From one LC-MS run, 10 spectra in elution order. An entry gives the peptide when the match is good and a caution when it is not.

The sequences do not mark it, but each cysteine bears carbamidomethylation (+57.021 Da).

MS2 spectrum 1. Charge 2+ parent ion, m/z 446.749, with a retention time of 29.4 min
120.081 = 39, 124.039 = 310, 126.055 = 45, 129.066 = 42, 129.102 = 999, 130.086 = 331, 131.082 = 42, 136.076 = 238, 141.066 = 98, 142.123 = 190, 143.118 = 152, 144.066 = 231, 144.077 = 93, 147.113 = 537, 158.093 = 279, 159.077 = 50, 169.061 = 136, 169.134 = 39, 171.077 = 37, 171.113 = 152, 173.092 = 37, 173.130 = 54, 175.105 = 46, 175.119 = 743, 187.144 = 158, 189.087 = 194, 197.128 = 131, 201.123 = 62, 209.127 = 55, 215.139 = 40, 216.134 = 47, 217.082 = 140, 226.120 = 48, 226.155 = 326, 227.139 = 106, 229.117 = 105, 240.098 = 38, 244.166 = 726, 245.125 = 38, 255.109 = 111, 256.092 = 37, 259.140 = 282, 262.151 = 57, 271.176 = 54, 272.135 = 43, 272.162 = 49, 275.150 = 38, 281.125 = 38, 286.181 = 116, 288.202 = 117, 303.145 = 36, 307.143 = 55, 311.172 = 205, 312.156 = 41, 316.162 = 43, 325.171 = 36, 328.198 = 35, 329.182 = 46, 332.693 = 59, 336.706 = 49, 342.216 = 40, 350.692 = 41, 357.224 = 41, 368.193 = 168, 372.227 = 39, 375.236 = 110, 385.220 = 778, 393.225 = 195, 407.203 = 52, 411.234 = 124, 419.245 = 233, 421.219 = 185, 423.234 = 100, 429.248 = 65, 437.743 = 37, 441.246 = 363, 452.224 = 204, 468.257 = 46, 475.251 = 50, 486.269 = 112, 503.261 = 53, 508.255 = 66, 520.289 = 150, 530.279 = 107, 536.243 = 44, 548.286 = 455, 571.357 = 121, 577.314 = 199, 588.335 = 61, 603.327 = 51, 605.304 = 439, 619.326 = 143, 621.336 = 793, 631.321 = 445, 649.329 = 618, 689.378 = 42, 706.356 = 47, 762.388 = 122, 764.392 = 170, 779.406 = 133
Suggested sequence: no peptide assigned

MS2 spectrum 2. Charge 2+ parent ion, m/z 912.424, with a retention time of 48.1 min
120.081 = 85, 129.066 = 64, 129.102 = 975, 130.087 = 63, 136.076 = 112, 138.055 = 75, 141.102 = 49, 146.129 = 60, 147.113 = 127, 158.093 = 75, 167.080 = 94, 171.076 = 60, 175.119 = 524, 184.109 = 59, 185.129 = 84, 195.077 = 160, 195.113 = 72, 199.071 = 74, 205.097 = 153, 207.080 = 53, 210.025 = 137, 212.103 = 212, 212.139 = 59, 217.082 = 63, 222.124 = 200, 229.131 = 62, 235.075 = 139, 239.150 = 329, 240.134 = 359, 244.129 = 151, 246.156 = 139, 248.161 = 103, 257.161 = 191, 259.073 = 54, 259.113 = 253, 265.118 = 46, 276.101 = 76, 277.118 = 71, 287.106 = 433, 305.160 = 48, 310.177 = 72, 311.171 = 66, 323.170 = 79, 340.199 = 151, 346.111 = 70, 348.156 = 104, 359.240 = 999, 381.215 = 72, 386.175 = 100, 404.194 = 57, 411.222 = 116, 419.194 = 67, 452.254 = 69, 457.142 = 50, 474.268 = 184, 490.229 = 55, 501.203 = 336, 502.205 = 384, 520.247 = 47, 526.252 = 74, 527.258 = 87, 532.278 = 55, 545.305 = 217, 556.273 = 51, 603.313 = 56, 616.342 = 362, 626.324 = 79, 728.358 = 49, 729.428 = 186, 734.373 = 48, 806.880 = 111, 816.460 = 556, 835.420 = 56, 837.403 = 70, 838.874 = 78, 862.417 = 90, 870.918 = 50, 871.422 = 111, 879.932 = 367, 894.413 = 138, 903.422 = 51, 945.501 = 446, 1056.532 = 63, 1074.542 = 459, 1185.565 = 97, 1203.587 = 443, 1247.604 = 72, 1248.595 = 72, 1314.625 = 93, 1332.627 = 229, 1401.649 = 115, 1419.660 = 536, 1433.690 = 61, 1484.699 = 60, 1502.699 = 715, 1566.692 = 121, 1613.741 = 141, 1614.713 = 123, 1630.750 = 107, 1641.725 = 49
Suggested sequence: KQM[Oxidation]SEEEESLAADLAR at M+1 (strong, 90%)
Matched intensity: 55%
From protein: Oligoendopeptidase F, putative (TDE_2001, Q73L64)
Residues the ladder does not order: K1-Q2
Explained peaks:
158.093 y1-NH3+
175.119 y1+
185.129 int LA
199.071 int SE-H2O
207.080 int M[Oxidation]S-CO
217.082 int SE
229.131 y2-NH3+
235.075 int M[Oxidation]S
239.150 b2-H2O+
240.134 b2-NH3+
246.156 y2+
257.161 b2+
276.101 int QM[Oxidation]
340.199 b3-CH4SO+
359.240 y3+
404.194 b3+
474.268 y4+
545.305 y5+
556.273 b5-CH4SO+
616.342 y6+
729.428 y7+
816.460 y8+
838.874 y15-H2O++
879.932 precursor-CH4SO++
903.422 precursor-NH3++
945.501 y9+
1056.532 y10-H2O+
1074.542 y10+
1185.565 y11-H2O+
1203.587 y11+
1314.625 y12-H2O+
1332.627 y12+
1401.649 y13-H2O+
1419.660 y13+
1502.699 y14-CH4SO+
1566.692 y14+
1630.750 y15-CH4SO+

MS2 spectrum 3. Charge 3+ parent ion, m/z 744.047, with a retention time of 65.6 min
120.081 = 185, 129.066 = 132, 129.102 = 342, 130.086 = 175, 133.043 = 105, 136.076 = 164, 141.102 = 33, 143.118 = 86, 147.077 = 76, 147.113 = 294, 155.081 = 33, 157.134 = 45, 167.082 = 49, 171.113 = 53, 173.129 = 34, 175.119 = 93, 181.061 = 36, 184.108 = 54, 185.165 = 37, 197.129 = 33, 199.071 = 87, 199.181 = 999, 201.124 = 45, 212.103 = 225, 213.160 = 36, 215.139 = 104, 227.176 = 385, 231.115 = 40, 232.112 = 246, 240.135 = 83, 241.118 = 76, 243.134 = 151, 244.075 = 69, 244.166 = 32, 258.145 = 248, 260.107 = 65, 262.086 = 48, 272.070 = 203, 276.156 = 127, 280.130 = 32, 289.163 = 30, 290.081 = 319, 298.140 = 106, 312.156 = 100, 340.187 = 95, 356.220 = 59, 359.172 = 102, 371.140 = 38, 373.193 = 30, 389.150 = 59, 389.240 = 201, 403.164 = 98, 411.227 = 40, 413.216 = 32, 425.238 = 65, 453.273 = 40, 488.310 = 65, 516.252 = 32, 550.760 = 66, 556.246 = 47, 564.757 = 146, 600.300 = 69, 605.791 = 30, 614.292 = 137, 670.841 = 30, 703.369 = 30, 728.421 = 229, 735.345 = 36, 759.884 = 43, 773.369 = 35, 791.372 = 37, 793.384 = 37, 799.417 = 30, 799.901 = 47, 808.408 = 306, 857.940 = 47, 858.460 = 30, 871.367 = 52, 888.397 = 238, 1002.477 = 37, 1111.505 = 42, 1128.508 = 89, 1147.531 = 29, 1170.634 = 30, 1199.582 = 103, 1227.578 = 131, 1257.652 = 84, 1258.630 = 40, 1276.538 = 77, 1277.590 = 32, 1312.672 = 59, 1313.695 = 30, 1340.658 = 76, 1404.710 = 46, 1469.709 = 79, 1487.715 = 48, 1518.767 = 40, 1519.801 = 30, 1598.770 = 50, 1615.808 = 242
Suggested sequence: IIECVPNFSNGRDPE[Methyl]VLEK (strong, 85%)
Matched intensity: 65%
From protein: glutamate formimidoyltransferase (TDE_0296, Q73QZ7)
Residues the ladder does not order: S9-D13, P14-E15
Explained peaks:
120.081 imm F
129.102 y1-H2O+
130.086 y1-NH3+
133.043 imm C(cam)
147.113 y1+
184.108 int PN-CO
185.165 int VL-CO
197.129 int VP
199.181 a2+
212.103 int PN
213.160 int VL
215.139 int IE-CO
227.176 b2+
232.112 int CV-CO
241.118 int PE[Methyl]
243.134 int IE
258.145 y2-H2O+
260.107 int CV
262.086 int EC-CO
272.070 int EC-H2O
276.156 y2+
290.081 int EC
340.187 int PE[Methyl]V
356.220 b3+
359.172 int PNF
371.140 int ECV-H2O
389.150 int ECV
389.240 y3+
403.164 int IEC
413.216 y7-H2O++
453.273 int PE[Methyl]VL
488.310 y4+
516.252 b4+
728.421 y6+
759.884 y13++
791.372 b14-H2O++
799.417 y14-H2O++
799.901 y14-NH3++
808.408 y14++
857.940 y15++
1002.477 y17++
1257.652 y11+
1404.710 y12+
1518.767 y13+
1598.770 y14-NH3+
1615.808 y14+

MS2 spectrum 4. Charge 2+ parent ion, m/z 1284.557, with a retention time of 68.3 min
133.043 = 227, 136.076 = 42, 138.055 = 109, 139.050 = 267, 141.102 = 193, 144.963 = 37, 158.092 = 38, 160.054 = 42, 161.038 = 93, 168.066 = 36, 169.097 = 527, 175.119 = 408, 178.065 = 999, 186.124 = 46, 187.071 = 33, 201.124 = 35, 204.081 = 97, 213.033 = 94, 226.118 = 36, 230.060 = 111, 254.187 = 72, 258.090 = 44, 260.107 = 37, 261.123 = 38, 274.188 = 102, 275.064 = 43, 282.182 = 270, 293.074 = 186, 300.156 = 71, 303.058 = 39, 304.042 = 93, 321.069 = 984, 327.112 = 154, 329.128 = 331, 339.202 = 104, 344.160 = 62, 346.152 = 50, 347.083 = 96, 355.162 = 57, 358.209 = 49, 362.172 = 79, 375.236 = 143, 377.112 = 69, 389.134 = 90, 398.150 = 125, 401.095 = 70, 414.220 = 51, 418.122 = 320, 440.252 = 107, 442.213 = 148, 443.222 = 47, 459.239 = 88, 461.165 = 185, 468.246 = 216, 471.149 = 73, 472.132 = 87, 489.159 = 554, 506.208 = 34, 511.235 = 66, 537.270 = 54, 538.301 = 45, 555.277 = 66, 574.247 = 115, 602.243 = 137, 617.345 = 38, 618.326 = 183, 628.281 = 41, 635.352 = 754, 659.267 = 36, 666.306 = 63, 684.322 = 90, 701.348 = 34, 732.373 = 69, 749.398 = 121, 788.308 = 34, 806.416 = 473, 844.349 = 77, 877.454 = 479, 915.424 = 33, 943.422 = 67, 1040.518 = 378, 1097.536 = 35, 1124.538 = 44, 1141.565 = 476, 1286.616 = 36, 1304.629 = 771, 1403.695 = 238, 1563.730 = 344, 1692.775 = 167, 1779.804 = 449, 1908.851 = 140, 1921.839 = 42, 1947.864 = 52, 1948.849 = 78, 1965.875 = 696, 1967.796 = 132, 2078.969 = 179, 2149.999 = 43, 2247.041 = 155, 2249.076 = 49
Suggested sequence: CCPALGESECVYTYAGNPYTVR at M+1 (very strong, 99%)
Matched intensity: 76%
From protein: Conserved domain protein (TDE_0571, Q73Q72)
Residues the ladder does not order: none
Explained peaks:
133.043 a1+
136.076 imm Y
141.102 int PA-CO
158.092 y1-NH3+
169.097 int PA
175.119 y1+
187.071 int GE
201.124 int TV
258.090 int CP
260.107 int CV
261.123 int PY
274.188 y2+
282.182 int PAL
293.074 a2+
300.156 int LGE
303.058 b2-H2O+
321.069 b2+
329.128 int CPA
339.202 int PALG
344.160 int PYT-H2O
358.209 y3-NH3+
362.172 int PYT
375.236 y3+
377.112 int SEC
418.122 b3+
442.213 int CPAL
461.165 a4+
468.246 int PALGE
471.149 b4-H2O+
489.159 b4+
538.301 y4+
555.277 int PALGES
574.247 a5+
602.243 b5+
617.345 y5-H2O+
618.326 y5-NH3+
635.352 y5+
659.267 b6+
732.373 y6-NH3+
749.398 y6+
788.308 b7+
806.416 y7+
877.454 y8+
1040.518 y9+
1124.538 y10-NH3+
1141.565 y10+
1286.616 y11-H2O+
1304.629 y11+
1403.695 y12+
1563.730 y13+
1692.775 y14+
1779.804 y15+
1908.851 y16+
1947.864 y17-H2O+
1948.849 y17-NH3+
1965.875 y17+
2078.969 y18+
2149.999 y19+
2247.041 y20+

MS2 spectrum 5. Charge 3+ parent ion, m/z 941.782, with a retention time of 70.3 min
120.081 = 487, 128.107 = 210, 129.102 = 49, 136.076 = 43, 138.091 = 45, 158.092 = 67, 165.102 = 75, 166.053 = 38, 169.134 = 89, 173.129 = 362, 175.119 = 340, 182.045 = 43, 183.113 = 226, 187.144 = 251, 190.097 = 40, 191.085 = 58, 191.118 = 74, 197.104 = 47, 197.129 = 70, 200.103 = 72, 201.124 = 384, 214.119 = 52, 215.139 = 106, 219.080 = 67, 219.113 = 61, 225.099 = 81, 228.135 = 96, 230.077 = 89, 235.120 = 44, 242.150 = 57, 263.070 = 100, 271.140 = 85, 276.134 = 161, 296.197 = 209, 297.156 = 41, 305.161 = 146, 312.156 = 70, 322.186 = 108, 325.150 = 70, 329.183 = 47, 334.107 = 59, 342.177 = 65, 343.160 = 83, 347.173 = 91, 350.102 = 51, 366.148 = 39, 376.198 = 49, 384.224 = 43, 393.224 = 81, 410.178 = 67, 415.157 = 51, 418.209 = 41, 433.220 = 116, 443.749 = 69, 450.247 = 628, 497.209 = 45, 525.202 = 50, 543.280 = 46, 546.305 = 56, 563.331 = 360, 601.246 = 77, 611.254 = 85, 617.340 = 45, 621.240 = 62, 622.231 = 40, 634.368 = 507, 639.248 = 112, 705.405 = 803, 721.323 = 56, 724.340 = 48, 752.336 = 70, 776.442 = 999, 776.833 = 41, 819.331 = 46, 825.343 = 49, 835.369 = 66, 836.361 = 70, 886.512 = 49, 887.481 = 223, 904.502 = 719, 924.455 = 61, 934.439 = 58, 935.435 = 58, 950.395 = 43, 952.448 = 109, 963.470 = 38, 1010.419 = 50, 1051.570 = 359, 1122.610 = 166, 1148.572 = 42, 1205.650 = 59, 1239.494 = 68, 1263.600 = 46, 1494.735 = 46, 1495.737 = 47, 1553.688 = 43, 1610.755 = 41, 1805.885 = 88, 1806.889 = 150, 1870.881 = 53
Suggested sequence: VTINDGQSHPVDSSDM[Oxidation]AFQAAAIGAFR at M+2 (very strong, 99%)
Matched intensity: 84%
From protein: Elongation factor G 2 (fusA2, Q73NV3)
Residues the ladder does not order: V1-T2, I3-D5, G6-H9, P10-V11, S13-M16
Explained peaks:
120.081 imm F
158.092 y1-NH3+
169.134 int PV-CO
173.129 a2+
175.119 y1+
183.113 b2-H2O+
187.144 int TI-CO
191.085 int M[Oxidation]A-CO
191.118 int AF-CO
197.104 int SH-CO
197.129 int PV
200.103 int QA
201.124 b2+
214.119 int AAA
215.139 int TI
219.080 int M[Oxidation]A
219.113 int AF
225.099 int SH
228.135 int IN
230.077 int ND
235.120 int HP
242.150 int AIG
263.070 int DM[Oxidation]
271.140 int QAA
276.134 int FQ
296.197 b3-H2O+
305.161 y2-NH3+
312.156 int PVD
322.186 y2+
329.183 int TIN
334.107 int DM[Oxidation]A
342.177 int QAAA
343.160 int IND
347.173 int AFQ
350.102 int SDM[Oxidation]
366.148 int M[Oxidation]AF
376.198 y3-NH3+
393.224 y3+
410.178 int GQSH
415.157 int NDGQ
418.209 int AFQA
433.220 y4-NH3+
450.247 y4+
543.280 b5+
546.305 y5-NH3+
563.331 y5+
601.246 int PVDSSD
617.340 y6-NH3+
634.368 y6+
705.405 y7+
776.442 y8+
887.481 y9-NH3+
904.502 y9+
924.455 a9+
934.439 b9-H2O+
935.435 b9-H2O+ isotope
952.448 b9+
1051.570 y10+
1122.610 y11+
1148.572 b11+
1205.650 y12-CH4SO+
1263.600 b12+
1494.735 y15-CH4SO+
1495.737 y15-CH4SO+ isotope
1805.885 y18-CH4SO+
1806.889 y18-CH4SO+ isotope

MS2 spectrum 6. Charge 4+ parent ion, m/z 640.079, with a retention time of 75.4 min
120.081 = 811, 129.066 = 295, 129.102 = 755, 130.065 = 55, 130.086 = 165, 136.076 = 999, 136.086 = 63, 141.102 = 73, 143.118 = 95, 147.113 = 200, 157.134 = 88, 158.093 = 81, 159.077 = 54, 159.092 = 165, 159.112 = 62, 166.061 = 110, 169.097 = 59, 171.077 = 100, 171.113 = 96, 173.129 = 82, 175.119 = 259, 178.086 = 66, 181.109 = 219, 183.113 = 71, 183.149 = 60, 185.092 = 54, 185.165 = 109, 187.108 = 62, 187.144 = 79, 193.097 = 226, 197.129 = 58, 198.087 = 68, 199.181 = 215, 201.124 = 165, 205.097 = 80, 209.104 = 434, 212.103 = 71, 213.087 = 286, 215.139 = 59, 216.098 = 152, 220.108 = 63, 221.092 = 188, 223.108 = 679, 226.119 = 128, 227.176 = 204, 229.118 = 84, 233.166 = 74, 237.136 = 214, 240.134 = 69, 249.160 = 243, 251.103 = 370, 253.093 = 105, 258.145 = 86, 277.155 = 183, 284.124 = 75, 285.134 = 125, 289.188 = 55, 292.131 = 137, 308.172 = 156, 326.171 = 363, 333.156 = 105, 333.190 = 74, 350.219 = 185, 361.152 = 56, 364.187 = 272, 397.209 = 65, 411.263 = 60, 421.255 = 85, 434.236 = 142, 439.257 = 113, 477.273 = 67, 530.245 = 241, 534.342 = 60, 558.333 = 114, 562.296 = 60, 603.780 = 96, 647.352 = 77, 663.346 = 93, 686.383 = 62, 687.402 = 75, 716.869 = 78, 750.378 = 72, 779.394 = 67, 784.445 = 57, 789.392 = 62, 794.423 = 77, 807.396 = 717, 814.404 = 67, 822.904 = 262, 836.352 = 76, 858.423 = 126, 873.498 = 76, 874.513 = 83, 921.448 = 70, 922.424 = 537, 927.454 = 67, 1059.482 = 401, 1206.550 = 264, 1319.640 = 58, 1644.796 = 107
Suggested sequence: GASYILVHAPDLLFHN[Deamidated]GSTQTGTR at M+1 (strong, 90%)
Matched intensity: 47%
From protein: Glycine reductase complex protein GrdC (grdC, Q73R51)
Residues the ladder does not order: G1-A2, Y4-H8, P10-D11, G22-T23
Explained peaks:
120.081 imm F
129.066 b2+
136.076 imm Y
158.093 y1-NH3+
175.119 y1+
198.087 b3-H2O+
216.098 b3+
284.124 int APD
308.172 int VHA
326.171 int PDL
333.190 y3+
350.219 int LVH
361.152 b4-H2O+
364.187 int SYI
397.209 int APDL
421.255 int LVHA
434.236 y4+
439.257 int PDLL
477.273 int SYIL
530.245 y10++
562.296 y5+
603.780 y11++
663.346 y6+
686.383 b7-H2O+
716.869 y13++
750.378 y7+
789.392 y8-H2O+
807.396 y8+
822.904 y15++
858.423 y16++
922.424 y9+
1059.482 y10+
1206.550 y11+
1319.640 y12+
1644.796 y15+

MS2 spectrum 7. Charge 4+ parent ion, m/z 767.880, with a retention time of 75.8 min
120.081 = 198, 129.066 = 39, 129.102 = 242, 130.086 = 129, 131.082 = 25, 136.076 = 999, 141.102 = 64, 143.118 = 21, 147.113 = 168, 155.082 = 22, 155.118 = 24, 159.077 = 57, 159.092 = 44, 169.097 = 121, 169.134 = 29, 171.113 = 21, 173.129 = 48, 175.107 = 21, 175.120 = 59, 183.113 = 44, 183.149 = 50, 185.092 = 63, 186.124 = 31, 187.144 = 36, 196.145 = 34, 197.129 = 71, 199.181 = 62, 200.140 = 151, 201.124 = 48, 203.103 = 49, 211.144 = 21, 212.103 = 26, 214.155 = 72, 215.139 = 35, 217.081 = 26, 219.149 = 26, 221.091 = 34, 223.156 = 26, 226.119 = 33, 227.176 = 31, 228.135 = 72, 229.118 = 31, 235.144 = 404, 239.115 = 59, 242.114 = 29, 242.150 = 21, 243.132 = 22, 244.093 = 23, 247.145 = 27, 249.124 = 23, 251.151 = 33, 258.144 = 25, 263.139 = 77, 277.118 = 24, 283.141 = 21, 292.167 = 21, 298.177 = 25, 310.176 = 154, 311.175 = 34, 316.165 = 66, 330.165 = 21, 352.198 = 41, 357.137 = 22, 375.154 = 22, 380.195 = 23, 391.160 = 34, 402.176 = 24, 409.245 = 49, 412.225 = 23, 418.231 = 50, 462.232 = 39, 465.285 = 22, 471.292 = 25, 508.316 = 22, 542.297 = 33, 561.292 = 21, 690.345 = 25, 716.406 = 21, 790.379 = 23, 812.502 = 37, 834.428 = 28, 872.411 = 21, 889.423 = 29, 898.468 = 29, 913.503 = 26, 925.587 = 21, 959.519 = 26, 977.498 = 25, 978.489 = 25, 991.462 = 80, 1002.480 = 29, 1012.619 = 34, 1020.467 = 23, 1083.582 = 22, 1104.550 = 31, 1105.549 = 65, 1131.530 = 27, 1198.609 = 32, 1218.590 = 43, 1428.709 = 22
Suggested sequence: VYGTTDLYTHIEFVTEDGKNEFVVYK at M+1 (strong, 90%)
Matched intensity: 62%
From protein: Hemin-binding protein B (hbpB, Q73L11)
Residues the ladder does not order: V1-Y2, G3-V14, T15-E16, G18-K19, N20-F22
Explained peaks:
120.081 imm F
129.102 y1-H2O+
130.086 y1-NH3+
131.082 int GT-CO
136.076 imm Y
147.113 y1+
159.077 int GT
173.129 int VT-CO
175.107 int TT-CO
183.113 int VT-H2O
185.092 int TT-H2O
186.124 int GK
201.124 int VT
203.103 int TT
215.139 int IE-CO
217.081 int TD
219.149 int FV-CO
221.091 int YG
223.156 int HI-CO
229.118 int DL
235.144 a2+
239.115 int TH
243.132 int IE
244.093 int NE
247.145 int FV
249.124 int EF-CO
251.151 int HI
263.139 b2+
277.118 int EF
292.167 a3+
310.176 y2+
330.165 int TDL
352.198 int THI
375.154 int GTTD
380.195 int HIE
391.160 int NEF
402.176 int YTH
409.245 y3+
508.316 y4+
542.297 y9++
898.468 y7+
1083.582 y9+
1198.609 y10+
1428.709 y12+

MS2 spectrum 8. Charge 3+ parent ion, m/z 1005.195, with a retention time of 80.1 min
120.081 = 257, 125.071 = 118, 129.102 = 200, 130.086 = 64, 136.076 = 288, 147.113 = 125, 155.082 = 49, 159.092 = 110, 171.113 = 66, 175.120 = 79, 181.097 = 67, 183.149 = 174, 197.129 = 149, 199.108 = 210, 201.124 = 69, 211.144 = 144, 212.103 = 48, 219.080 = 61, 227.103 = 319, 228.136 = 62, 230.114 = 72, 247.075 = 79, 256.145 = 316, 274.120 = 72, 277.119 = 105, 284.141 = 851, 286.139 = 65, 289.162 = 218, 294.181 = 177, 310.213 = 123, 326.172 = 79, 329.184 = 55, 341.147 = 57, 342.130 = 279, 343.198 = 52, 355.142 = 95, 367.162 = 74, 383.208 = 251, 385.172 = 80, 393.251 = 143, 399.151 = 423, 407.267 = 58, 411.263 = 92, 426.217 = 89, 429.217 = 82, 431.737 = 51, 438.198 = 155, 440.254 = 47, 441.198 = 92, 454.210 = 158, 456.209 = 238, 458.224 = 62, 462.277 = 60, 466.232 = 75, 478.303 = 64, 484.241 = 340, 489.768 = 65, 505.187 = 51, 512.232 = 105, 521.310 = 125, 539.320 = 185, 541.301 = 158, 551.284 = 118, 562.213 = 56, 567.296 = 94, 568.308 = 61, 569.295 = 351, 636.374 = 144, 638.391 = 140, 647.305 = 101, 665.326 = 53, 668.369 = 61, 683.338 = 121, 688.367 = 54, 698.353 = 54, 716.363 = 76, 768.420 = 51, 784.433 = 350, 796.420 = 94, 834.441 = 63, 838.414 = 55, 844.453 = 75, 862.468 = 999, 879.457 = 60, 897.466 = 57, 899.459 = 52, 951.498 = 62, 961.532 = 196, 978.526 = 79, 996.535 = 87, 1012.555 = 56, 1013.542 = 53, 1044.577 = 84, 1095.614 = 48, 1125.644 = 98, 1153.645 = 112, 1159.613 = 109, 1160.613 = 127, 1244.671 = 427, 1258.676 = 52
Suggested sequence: [Delta:H(2)C(2)]-LADDKNLTVVYPEDGIPWVPEGTAIFK (strong, 90%)
Matched intensity: 49%
From protein: ABC transporter, periplasmic substrate-binding protein (TDE_0386, Q73QQ7)
Residues the ladder does not order: L1-A2, P12-I16, P17-W18, G22-T23
Explained peaks:
120.081 imm F
129.102 y1-H2O+
130.086 y1-NH3+
136.076 imm Y
147.113 y1+
159.092 imm W
183.149 a2+
211.144 b2+
212.103 int GTA-H2O
230.114 int GTA
286.139 int DGI
294.181 y2+
326.172 b3+
329.184 int NLT
342.130 int PED
343.198 int GTAI
383.208 y7++
385.172 int PEGT
399.151 int PEDG
407.267 y3+
431.737 y8++
441.198 b4+
456.209 int PEGTA
478.303 y4+
489.768 b9-H2O++
512.232 int PEDGI
541.301 a5+
551.284 b5-H2O+
569.295 b5+
636.374 y6+
665.326 b6-H2O+
683.338 b6+
796.420 b7+
844.453 y8-H2O+
862.468 y8+
879.457 b8-H2O+
897.466 b8+
961.532 y9+
978.526 b9-H2O+
996.535 b9+
1095.614 b10+
1244.671 y11+
1258.676 b11+

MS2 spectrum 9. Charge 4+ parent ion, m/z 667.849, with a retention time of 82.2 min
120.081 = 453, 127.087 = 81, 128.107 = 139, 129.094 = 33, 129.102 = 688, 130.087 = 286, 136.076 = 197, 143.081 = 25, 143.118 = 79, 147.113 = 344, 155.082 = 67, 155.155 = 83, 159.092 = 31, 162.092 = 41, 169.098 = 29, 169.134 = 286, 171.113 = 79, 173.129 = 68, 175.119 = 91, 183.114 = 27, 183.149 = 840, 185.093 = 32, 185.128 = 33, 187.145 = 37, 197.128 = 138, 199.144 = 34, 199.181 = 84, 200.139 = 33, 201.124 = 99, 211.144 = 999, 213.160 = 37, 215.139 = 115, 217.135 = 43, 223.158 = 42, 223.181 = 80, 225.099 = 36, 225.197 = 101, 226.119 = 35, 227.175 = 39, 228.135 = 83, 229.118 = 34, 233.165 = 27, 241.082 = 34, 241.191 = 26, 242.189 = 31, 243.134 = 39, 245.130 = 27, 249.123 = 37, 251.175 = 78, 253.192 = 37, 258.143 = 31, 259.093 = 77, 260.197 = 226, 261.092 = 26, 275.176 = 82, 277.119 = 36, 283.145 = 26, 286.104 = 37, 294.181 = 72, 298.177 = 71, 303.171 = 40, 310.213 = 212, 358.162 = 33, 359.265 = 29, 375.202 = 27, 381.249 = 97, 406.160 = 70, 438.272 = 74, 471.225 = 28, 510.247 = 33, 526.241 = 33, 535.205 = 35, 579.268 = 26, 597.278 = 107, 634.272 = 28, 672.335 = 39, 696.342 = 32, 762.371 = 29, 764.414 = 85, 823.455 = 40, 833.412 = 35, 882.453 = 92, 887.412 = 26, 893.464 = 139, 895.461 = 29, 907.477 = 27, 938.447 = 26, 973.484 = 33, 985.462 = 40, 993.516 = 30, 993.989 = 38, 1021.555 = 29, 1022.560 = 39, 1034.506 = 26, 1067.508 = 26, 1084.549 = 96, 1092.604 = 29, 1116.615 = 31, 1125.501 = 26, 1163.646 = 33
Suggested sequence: [Delta:H(2)C(2)]-LAVAGPFHSPLMEEAAKEFEEVLK (strong, 85%)
Matched intensity: 65%
From protein: Malonyl CoA-acyl carrier protein transacylase (TDE_0601, Q73Q43)
Residues the ladder does not order: L1-A2, P6-F7, H8-P10, M12-E14, F19-E21
Explained peaks:
120.081 imm F
127.087 int GP-CO
129.102 y1-H2O+
130.087 y1-NH3+
143.081 int AA
143.118 int AV-CO
147.113 y1+
155.082 int GP
171.113 int AV
183.149 a2+
185.093 int SP
200.139 int AK
201.124 int EV-CO
211.144 b2+
213.160 int VL
217.135 int PF-CO
225.099 int HS
226.119 int AGP
228.135 int VAG
229.118 int EV
241.082 int EE-H2O
245.130 int PF
249.123 int EF-CO
258.143 int KE
259.093 int EE
260.197 y2+
261.092 int ME
277.119 int EF
298.177 int SPL
310.213 b3+
358.162 int EEV
359.265 y3+
381.249 b4+
406.160 int EFE
438.272 b5+
471.225 int PLME
535.205 int EFEE
764.414 y6+
833.412 y14++
893.464 y7+
993.989 y17++
1021.555 y8+
1092.604 y9+
1116.615 b11+
1163.646 y10+

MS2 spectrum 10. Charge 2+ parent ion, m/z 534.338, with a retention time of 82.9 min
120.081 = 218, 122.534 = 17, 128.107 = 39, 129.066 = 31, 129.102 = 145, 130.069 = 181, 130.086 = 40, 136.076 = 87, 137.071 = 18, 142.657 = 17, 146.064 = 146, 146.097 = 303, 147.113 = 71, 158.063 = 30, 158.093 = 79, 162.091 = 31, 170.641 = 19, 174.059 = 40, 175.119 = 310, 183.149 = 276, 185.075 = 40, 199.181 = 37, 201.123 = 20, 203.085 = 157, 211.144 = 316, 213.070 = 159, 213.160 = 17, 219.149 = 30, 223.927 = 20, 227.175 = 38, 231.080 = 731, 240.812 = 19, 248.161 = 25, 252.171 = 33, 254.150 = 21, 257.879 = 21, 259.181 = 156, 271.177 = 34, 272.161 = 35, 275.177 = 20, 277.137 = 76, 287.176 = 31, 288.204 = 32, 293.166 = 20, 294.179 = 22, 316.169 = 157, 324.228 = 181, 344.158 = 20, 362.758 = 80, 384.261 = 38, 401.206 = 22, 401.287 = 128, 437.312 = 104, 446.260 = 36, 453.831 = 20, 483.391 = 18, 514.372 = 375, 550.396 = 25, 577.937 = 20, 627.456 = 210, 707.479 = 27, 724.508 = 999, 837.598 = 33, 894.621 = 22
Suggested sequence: [Delta:H(2)C(2)]-M[Oxidation]GIPLILIR (strong, 90%)
Matched intensity: 70%
From protein: Adenine phosphoribosyltransferase (apt, Q73M27)
Residues the ladder does not order: none
Explained peaks:
146.064 a1+
158.093 y1-NH3+
174.059 b1+
175.119 y1+
183.149 int IP-CO
199.181 int LI-CO
203.085 a2+
211.144 int IP
213.070 b2-H2O+
227.175 int LI
231.080 b2+
271.177 y2-NH3+
288.204 y2+
316.169 a3+
324.228 int IPL
362.758 y6++
384.261 y3-NH3+
401.287 y3+
437.312 int IPLI
514.372 y4+
550.396 int PLILI
627.456 y5+
707.479 y6-NH3+
724.508 y6+
837.598 y7+
894.621 y8+

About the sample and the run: Organism(s): Treponema denticola ATCC 35405. Conditions of this sample: strain: ATCC 35405. Cleaved with trypsin. The peptide ions were fragmented by HCD; the mass spectrometer was Q Exactive.